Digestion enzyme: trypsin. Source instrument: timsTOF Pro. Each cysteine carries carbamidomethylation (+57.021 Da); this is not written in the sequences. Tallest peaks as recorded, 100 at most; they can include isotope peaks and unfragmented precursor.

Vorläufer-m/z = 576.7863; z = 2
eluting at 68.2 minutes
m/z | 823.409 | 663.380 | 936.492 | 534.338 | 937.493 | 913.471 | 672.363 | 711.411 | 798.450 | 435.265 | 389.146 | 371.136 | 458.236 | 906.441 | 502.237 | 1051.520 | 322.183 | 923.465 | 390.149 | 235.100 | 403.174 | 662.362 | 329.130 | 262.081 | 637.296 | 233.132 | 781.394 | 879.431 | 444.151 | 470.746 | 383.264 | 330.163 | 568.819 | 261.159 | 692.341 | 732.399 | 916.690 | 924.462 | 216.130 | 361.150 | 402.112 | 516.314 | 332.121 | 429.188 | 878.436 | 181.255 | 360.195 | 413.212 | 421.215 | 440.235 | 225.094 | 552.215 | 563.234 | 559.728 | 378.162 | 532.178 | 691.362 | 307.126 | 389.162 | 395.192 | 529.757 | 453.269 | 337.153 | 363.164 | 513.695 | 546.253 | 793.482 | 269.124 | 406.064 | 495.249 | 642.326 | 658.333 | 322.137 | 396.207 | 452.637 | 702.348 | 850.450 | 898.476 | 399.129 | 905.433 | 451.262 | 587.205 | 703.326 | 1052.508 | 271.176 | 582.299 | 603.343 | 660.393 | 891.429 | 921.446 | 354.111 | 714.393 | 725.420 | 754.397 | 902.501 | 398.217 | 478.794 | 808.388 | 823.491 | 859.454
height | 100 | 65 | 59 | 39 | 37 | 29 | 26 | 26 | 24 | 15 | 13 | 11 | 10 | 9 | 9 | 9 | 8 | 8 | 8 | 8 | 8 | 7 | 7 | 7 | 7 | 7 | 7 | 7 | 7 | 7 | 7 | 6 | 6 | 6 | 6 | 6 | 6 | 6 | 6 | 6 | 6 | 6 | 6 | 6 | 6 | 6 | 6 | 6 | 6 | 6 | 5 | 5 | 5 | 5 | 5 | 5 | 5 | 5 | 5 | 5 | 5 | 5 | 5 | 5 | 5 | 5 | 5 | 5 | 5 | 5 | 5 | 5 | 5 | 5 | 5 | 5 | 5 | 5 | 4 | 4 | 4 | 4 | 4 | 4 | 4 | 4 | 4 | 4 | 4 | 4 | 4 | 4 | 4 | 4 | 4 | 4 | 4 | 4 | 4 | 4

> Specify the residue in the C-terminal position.
Arginine (R)

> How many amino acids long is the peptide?
Number of residues: 9.

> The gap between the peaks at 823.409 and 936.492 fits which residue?
Observed difference: 113.083. Matching residue: leucine or isoleucine (L/I). Residue mass: 113.084.

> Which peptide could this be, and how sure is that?
TDLCEVIFR, very high

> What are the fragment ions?
322.18 y2 | 435.27 y3 | 534.34 y4 | 663.38 y5 | 823.41 y6 | 936.49 y7 | 1051.52 y8 | 330.16 b3 | 389.15 internal DLC | 937.49 y7 M+1

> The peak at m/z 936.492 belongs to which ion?
m/z 936.492: y7, the last 7 residues (LCEVIFR), charge 1+.